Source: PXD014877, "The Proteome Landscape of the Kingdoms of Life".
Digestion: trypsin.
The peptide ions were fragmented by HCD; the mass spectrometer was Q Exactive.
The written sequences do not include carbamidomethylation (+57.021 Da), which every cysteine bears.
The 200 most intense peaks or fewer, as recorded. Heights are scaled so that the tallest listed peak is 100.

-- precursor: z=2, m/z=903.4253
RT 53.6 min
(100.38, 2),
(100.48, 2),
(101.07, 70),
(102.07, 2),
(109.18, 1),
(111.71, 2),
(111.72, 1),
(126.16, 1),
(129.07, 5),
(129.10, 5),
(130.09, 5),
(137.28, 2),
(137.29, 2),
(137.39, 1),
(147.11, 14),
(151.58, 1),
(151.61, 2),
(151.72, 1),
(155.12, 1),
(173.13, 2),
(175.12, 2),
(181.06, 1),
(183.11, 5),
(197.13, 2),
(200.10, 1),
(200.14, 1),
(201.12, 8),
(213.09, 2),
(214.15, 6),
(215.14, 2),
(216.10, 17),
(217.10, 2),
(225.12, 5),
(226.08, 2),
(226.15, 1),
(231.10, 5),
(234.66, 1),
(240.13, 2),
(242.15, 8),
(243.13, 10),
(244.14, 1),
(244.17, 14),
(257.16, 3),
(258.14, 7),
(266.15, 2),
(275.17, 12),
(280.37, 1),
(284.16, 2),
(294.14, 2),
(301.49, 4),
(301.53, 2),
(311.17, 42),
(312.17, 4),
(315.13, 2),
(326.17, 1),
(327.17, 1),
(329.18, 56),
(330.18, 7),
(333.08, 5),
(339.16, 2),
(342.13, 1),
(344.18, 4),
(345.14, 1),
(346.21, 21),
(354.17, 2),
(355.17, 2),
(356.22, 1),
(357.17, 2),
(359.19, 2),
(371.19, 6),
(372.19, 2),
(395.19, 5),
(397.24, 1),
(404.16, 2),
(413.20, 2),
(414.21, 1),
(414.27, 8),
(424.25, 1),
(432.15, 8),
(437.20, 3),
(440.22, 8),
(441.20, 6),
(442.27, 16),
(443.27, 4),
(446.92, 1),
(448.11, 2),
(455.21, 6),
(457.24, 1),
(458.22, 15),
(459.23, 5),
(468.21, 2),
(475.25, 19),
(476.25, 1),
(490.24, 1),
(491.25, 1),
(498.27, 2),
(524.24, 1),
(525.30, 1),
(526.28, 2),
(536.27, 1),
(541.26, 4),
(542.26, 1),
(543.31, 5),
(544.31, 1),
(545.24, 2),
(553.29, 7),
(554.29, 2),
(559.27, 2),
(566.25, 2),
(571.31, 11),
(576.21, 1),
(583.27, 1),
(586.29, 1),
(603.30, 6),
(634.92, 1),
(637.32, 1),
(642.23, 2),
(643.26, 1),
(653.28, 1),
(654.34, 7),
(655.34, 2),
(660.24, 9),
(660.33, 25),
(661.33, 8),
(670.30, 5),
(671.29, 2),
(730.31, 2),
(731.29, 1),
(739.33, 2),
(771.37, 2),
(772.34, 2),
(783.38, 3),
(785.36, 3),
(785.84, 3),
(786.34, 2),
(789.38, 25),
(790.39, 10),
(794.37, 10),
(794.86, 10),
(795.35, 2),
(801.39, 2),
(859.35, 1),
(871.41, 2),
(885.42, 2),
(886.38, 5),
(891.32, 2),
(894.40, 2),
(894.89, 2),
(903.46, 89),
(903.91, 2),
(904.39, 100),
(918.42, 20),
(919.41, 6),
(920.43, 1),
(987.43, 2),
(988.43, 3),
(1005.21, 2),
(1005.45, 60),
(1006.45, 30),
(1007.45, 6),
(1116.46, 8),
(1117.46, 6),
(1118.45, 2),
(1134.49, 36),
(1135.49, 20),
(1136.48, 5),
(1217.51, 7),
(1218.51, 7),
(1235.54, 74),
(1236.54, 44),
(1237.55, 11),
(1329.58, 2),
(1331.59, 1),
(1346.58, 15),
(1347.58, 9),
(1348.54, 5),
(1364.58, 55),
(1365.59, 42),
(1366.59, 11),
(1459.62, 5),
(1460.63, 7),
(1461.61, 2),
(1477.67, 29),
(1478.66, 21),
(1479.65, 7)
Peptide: LSQLETESEEGQEAQK
Confidence: 99%
Molecular formula: C73H120N20O33 | Matched intensity: 68% | Backbone bonds with an ion: 14 of 15 | From protein: Ubiquitin protein ligase E3 component n-recognin 4 (UBR4, A0A8V0ZKZ2) | Position in protein: 2588-2603
Fragment matches: Imm-Q (101.07) | Imm-Q isotope (102.07) | y1-H2O (129.10) | y1-NH3 (130.09) | y1 (147.11) | a2 (173.13) | b2-H2O (183.11) | AQ internal (200.10) | b2 (201.12) | ET-H2O internal (213.09) | QL-CO internal (214.15) | LE-CO internal (215.14) | SQ internal (216.10) | SQ internal isotope (217.10) | LE-H2O internal (225.12) | ET internal (231.10) | QL internal (242.15) | LE internal (243.13) | LE internal isotope (244.14) | y2-H2O (257.16) | y2-NH3 (258.14) | y2 (275.17) | b3-H2O (311.17) | b3-H2O isotope (312.17) | EGQ internal (315.13) | LET-H2O internal (326.17) | b3 (329.18) | b3 isotope (330.18) | LET internal (344.18) | y3 (346.21) | QLE internal (371.19) | QLE internal isotope (372.19) | a4 (414.27) | b4-H2O (424.25) | b4 (442.27) | b4 isotope (443.27) | y4-H2O (457.24) | y4-NH3 (458.22) | y4-NH3 isotope (459.23) | y4 (475.25) | y4 isotope (476.25) | a5 (543.31) | b5-H2O (553.29) | b5-NH3 (554.29) | b5 (571.31) | y5-NH3 (586.29) | y5 (603.30) | b6-H2O (654.34) | b6-H2O isotope (655.34) | y6 (660.33) | y6 isotope (661.33) | y13++ (739.33) | y7-H2O (771.37) | y7-NH3 (772.34) | y7 (789.38) | y7 isotope (790.39) | y14-H2O++ (794.37) | y14-NH3++ (794.86) | b7 (801.39) | b8-NH3 (871.41) | y8 (918.42) | y9-H2O (987.43) | y9-NH3 (988.43) | y9 (1005.45) | y9 isotope (1006.45) | y9 2nd isotope (1007.45) | y10 (1134.49) | y10 isotope (1135.49) | y11-NH3 (1218.51) | y11 (1235.54) | y11 isotope (1236.54) | y11 2nd isotope (1237.55) | b12 (1331.59) | y12-H2O (1346.58) | y12-H2O isotope (1347.58) | y12 (1364.58) | y12 isotope (1365.59) | y12 2nd isotope (1366.59) | b13 (1460.63) | y13 (1477.67)